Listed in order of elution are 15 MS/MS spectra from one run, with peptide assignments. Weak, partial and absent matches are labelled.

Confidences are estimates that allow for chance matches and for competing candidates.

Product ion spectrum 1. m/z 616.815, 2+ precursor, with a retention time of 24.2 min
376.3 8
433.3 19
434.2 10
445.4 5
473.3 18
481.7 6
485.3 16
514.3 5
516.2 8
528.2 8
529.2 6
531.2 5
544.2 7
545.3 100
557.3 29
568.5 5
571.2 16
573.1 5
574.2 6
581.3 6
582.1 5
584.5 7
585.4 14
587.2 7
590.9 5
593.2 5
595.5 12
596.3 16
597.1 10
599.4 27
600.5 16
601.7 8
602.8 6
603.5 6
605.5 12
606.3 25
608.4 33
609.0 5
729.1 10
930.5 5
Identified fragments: nothing assigned
Candidates, best first: no confident match

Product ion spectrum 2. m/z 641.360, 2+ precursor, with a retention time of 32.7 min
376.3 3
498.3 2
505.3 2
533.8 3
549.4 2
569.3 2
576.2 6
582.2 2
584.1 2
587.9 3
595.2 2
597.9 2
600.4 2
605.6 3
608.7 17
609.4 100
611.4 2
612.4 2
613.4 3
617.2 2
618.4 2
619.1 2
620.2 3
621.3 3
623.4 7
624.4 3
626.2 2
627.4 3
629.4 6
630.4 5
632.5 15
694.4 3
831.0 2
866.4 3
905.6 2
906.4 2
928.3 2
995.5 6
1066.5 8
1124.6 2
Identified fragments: nothing assigned
Candidates, best first: unknown

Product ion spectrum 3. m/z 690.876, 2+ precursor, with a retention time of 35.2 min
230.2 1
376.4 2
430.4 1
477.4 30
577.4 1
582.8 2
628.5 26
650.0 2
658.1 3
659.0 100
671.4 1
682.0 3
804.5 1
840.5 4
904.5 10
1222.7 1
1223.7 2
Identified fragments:
- 376.4: y1 +K[+229.1629]
- 430.4: b2 +[+229.1629]-EA
- 577.4: b3 +M[+15.9949]
- 682.0: prec-H2O(2+)
Candidates, best first:
1) [+229.1629]-EAM[+15.9949]EELGK[+229.1629] (35%)
2) other (65%)

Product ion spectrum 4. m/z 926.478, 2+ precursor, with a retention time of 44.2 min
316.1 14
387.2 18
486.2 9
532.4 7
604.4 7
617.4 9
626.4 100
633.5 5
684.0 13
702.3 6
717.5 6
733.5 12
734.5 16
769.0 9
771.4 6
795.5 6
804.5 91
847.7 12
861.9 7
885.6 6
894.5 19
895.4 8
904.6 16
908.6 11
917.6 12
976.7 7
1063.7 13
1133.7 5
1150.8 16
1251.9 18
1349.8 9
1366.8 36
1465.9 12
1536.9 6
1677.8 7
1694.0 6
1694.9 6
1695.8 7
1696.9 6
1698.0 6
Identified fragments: nothing assigned
Candidates, best first: no reliable match

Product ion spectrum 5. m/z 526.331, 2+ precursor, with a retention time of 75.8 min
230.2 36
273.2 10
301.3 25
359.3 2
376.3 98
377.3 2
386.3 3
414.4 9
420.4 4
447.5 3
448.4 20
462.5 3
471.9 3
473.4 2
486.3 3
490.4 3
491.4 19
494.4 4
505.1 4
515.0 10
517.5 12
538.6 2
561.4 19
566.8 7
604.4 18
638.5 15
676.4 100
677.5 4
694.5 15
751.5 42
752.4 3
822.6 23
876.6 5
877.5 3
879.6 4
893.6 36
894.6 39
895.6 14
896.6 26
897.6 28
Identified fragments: nothing assigned
Candidates, best first: unassigned

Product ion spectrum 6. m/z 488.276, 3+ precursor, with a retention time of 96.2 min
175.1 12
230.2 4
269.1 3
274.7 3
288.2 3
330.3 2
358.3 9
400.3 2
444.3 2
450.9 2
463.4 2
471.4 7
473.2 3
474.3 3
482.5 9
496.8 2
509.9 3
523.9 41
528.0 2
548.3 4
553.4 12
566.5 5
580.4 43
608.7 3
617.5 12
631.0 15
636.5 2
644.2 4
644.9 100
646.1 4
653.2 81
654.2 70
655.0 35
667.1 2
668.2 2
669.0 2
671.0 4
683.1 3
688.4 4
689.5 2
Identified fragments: nothing assigned
Candidates, best first: unidentified

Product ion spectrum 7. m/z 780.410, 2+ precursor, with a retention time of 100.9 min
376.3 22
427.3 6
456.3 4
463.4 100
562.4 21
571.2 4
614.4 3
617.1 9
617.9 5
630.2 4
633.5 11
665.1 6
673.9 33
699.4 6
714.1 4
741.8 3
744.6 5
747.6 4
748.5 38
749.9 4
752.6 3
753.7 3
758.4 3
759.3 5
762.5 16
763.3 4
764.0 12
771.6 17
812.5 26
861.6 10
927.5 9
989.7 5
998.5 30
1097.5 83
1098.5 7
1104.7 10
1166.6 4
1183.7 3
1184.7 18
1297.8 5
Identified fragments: nothing assigned
Candidates, best first: unassigned

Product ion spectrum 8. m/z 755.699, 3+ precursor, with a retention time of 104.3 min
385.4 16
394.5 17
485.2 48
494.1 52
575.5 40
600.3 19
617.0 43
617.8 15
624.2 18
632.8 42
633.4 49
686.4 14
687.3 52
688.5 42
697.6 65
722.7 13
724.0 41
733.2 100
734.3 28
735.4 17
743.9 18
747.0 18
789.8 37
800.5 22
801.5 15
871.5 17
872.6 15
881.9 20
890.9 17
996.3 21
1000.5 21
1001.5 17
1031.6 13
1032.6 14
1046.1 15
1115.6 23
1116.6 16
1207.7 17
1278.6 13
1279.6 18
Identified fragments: nothing assigned
Candidates, best first: no confident match

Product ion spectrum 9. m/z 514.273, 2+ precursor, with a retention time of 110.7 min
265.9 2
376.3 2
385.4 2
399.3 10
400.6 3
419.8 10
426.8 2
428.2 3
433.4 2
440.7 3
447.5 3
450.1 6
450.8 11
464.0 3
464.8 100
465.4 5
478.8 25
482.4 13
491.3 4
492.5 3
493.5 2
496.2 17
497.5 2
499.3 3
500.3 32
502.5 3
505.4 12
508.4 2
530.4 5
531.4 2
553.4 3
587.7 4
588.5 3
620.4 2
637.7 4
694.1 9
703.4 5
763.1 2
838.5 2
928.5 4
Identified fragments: nothing assigned
Candidates, best first: none found

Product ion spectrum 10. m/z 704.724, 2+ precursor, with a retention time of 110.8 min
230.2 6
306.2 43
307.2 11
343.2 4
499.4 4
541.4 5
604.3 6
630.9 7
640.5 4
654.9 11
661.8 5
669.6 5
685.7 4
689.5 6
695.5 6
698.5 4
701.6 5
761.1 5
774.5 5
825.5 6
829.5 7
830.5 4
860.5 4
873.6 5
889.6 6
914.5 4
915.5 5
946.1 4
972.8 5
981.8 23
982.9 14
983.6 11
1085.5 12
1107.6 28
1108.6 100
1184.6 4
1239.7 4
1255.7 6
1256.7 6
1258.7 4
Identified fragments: nothing assigned
Candidates, best first: no reliable match

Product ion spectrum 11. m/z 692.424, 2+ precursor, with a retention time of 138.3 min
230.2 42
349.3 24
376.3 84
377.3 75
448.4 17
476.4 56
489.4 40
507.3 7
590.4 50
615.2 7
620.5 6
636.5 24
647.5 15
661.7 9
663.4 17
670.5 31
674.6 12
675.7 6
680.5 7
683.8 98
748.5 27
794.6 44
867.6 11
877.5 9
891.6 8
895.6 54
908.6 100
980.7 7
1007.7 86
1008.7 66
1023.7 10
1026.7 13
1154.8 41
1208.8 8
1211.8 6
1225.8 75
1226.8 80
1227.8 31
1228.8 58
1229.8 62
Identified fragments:
- 376.3: y1 +K[+229.1629]
- 489.4: y2 +L
- 636.5: y3 +F
- 507.3: b2 +[+229.1629]-NY
- 620.5: b3 +L
- 748.5: b4 +Q
- 895.6: b5 +F
- 1023.7: y6-NH3
- 867.6: a5
- 980.7: a6
- 877.5: y5 or b5-H2O
- 683.8: prec-H2O(2+)
Candidates, best first:
1) [+229.1629]-NYLQFLK[+229.1629] (65%)
2) other (35%)

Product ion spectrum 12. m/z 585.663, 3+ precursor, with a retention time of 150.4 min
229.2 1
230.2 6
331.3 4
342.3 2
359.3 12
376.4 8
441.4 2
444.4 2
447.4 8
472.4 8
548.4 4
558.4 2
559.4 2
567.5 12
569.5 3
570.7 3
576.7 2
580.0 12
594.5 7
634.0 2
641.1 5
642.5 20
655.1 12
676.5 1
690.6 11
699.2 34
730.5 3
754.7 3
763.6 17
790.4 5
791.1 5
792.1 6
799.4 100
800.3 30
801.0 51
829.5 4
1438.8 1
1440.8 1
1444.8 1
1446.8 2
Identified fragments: nothing assigned
Candidates, best first: no reliable match

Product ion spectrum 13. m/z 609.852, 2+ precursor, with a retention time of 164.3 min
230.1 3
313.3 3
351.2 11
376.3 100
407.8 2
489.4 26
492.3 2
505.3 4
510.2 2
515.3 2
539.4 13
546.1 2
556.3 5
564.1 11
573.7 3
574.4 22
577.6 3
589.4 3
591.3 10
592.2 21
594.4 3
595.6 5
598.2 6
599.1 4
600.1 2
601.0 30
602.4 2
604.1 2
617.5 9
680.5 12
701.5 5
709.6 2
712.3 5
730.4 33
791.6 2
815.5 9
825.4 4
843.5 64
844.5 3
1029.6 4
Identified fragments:
- 376.3: y1 +K[+229.1629]
- 489.4: y2 +I
- 602.4: y3 +I
- 1029.6: y7
- 617.5: b5
- 843.5: b7 +II
- 712.3: b6-H2O
- 825.4: b7-H2O
- 815.5: a7
- 730.4: y4 or b6
- 601.0: prec-H2O(2+)
- 844.5: b7 isotope
Candidates, best first:
1) [+42.0106]-M[+15.9949]GLEQIIK[+229.1629] (70%)
2) other (30%)

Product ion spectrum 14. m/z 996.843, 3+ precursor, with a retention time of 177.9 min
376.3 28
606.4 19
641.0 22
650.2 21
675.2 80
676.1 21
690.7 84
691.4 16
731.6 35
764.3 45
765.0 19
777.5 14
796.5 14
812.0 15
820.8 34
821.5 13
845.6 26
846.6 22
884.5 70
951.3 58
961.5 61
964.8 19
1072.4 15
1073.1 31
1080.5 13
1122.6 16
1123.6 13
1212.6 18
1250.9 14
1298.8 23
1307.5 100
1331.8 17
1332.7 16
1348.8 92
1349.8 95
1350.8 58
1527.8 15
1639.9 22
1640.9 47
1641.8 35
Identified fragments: nothing assigned
Candidates, best first: no reliable match

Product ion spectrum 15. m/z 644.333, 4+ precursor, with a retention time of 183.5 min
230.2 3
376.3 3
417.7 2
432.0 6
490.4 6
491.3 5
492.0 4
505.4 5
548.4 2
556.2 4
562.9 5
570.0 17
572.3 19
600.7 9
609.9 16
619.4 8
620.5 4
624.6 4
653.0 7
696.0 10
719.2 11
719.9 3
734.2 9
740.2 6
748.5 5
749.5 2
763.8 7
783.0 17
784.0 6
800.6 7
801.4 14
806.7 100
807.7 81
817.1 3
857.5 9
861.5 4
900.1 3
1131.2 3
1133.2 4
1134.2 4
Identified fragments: nothing assigned
Candidates, best first: unidentified

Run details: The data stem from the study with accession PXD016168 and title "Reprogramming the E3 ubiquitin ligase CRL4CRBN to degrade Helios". The origin of the sample is Homo sapiens. Experimental condition: run type: fraction series; strain: Jurkat; material: cells; health: T-cell acute lymphoblastic leukemia cell line; time: 4 hours; tmt channels: vehicle (DMSO) x3, ALV1 1 µM, ALV2 1 µM; fraction: 14. enzyme=trypsin. For these measurements the instrument was Orbitrap Fusion Lumos and fragmentation was done by CID. Fragment masses are of low resolution, good to about 0.5 m/z.